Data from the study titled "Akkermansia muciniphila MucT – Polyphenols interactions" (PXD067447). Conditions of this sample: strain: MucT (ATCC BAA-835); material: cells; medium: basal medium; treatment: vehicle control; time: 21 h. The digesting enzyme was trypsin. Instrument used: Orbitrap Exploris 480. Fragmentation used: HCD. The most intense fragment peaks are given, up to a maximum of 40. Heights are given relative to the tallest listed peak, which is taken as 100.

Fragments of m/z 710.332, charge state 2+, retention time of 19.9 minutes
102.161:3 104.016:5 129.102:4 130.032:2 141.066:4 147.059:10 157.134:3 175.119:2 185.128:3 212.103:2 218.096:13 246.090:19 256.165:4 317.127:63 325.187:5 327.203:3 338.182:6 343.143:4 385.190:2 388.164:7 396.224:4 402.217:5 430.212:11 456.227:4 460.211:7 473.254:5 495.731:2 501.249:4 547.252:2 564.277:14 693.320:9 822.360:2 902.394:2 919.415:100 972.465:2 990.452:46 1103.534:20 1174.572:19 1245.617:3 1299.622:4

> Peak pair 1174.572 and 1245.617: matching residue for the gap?
The match is alanine (A): gap 71.045, residue mass 71.037.

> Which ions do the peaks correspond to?
147.059 -> a1, 157.134 -> AL-CO internal, 175.119 -> y1, 185.128 -> AL internal, 218.096 -> a2, 246.090 -> b2, 256.165 -> AAL internal, 317.127 -> b3, 327.203 -> AALA internal, 338.182 -> y2, 402.217 -> a4, 430.212 -> b4, 460.211 -> y7^2+, 473.254 -> a5, 495.731 -> y8^2+, 501.249 -> b5, 547.252 -> y4-NH3, 564.277 -> y4, 693.320 -> y5, 822.360 -> y6, 902.394 -> y7-NH3, 919.415 -> y7, 990.452 -> y8, 1103.534 -> y9, 1174.572 -> y10, 1245.617 -> y11

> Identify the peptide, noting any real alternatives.
C[Propionamide]AALAPEEPEYR
Probability: 0.85